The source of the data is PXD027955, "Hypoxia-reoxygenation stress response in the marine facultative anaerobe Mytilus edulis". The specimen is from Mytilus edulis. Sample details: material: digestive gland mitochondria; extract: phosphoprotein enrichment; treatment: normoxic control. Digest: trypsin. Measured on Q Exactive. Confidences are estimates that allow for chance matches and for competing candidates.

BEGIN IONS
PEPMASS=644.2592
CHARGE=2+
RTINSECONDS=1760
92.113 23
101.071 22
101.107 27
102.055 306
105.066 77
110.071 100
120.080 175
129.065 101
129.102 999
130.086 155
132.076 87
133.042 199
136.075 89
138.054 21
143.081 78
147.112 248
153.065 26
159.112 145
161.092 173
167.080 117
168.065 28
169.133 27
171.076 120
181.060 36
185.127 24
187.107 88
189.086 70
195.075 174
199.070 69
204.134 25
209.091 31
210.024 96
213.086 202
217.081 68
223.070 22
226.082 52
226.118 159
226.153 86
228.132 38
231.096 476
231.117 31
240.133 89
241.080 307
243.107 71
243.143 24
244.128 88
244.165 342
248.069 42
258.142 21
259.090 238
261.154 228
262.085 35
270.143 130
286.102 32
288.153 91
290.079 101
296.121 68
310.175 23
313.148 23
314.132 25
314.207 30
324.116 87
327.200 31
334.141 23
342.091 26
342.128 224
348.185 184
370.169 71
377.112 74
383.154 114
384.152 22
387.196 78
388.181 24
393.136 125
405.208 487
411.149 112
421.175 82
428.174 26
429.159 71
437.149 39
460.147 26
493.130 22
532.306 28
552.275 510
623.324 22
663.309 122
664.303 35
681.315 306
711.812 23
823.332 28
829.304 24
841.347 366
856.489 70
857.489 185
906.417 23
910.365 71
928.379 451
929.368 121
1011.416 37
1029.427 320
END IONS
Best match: EETSC[Carbamidomethyl]EFGSNK (confidence 99%)
Formula: C51H78N14O23S; Intensity explained: 63%; Backbone bonds with an ion: 9 of 10; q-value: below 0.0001; Observed mass: 1286.504 Da
Peak assignments: 147.112 y1; 261.154 y2; 348.185 y3; 405.208 y4; 552.275 y5; 681.315 y6; 841.347 y7; 421.175 y7^2; 928.379 y8; 1029.427 y9; 259.090 b2; 129.102 y1-H2O; 130.086 y1-NH3; 243.143 y2-H2O; 244.128 y2-NH3; 387.196 y4-H2O; 388.181 y4-NH3; 663.309 y6-H2O; 823.332 y7-H2O; 910.365 y8-H2O; 1011.416 y9-H2O; 241.080 b2-H2O; 342.128 b3-H2O; 429.159 b4-H2O; 102.055 a1; 231.096 a2; 161.092 internal TS-CO; 171.076 internal TS-H2O; 189.086 internal TS; 248.069 internal SC[Carbamidomethyl]; 262.085 internal C[Carbamidomethyl]E-CO; 290.079 internal C[Carbamidomethyl]E; 377.112 internal SC[Carbamidomethyl]E; 437.149 internal C[Carbamidomethyl]EF; 101.107 immonium K; 120.080 immonium F; 133.042 immonium C(cam)